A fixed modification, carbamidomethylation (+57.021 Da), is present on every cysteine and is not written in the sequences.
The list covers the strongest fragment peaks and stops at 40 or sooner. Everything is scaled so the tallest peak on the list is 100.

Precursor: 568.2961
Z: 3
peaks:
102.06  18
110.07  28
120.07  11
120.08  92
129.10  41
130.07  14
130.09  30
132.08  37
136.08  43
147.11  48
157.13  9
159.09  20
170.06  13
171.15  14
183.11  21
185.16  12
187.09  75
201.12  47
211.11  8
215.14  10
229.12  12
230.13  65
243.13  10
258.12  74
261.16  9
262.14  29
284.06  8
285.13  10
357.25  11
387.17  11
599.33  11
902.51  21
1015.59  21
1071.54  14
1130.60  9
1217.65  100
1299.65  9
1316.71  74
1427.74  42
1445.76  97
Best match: AWEVSDLTGRVNLDK
Probability: 0.98
Other possibilities: none close
Formula: C74H119N21O25
Matched intensity: 62%
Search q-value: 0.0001
Measured neutral mass: 1701.866 Da
Peak assignments: {"imm E": 102.06, "y1-H2O+": 129.10, "y1-NH3+": 130.09, "y1+": 147.11, "imm W": 159.09, "EV-CO internal": 201.12, "EV-H2O internal": 211.11, "LT internal": 215.14, "EV internal": 229.12, "a2+": 230.13, "b2+": 258.12, "y2+": 262.14, "b3+": 387.17, "y8+": 902.51, "y9+": 1015.59, "y11+": 1217.65, "y12+": 1316.71, "y13-H2O+": 1427.74, "y13+": 1445.76}

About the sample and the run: organism=Danio rerio. The study tests how loss of Opa1, the gene behind autosomal optic atrophy, affects mitochondrial proteins in vivo, using zebrafish opa1 crispant larvae. Heads of opa1 crispant and buffer-injected control larvae at about 123 hours post fertilisation were compared by label-free proteomics. Digestion protease: trypsin. Run on Q Exactive. Processing: isotope clusters collapsed and converted to charge 1; other peaks left as measured.